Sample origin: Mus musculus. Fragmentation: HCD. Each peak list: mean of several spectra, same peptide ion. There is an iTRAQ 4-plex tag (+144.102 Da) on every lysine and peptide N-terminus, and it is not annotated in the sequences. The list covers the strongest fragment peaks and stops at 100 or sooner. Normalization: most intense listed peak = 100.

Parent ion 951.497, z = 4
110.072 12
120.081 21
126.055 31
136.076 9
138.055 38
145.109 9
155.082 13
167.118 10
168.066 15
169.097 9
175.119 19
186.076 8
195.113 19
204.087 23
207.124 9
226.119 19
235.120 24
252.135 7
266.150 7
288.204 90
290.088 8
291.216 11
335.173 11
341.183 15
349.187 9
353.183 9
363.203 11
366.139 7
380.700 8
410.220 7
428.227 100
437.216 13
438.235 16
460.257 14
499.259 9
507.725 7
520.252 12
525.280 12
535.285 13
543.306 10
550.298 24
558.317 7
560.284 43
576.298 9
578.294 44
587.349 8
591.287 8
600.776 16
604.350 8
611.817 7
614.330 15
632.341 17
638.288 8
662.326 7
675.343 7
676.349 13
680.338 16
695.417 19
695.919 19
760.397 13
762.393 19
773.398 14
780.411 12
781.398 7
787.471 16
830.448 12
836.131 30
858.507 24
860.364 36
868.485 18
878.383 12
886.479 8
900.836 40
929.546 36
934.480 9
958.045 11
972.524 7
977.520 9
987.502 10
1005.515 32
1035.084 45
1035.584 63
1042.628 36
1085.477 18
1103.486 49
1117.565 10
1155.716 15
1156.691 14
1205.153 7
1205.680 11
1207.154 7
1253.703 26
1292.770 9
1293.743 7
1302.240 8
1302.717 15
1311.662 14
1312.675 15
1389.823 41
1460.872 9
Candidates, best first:
- EAT(+79.97)PPGTPGAPPPPATAPGPGGATAAPHLLAASILADLR (0.70)
- EATPPGT(+79.97)PGAPPPPATAPGPGGATAAPHLLAASILADLR (0.25)
From protein: Krueppel-like factor 16 (Klf16, P58334)
Peak labels for the first candidate: y1 (175.119), y2 (288.204), y5 (587.349), y7 (787.471), y8 (858.507), y9 (929.546), y10 (1042.628), y11 (1155.716), y12 (1292.770), y13 (1389.823), y13^2 (695.417), y14 (1460.872), y20^2 (958.045), y22^2 (1035.084), y27^2 (1253.703), y27^3 (836.131), y28^2 (1302.240), y28^3 (868.485), y29^3 (900.836), b7 (878.383), b10 (1103.486), b3-98 (428.227), b4-98 (525.280), b7-98 (780.411), b7-18 (860.364), b9-98 (934.480), b10-98 (1005.515), b10-18 (1085.477), internal PG (155.082), internal PP-28 (167.118), internal AP (169.097), internal PP (195.113), internal PH-28 (207.124), internal PGA (226.119), internal PH (235.120), internal PPG (252.135), internal APP (266.150), internal PATA (341.183), internal PPGT (353.183), internal APPP (363.203), internal PGPGGA (437.216), internal PPATA (438.235), internal PPPPA (460.257), internal PPPATA (535.285), H immonium (110.072), tag ion (145.109), y13^2 13C (695.919), y22^2 13C (1035.584)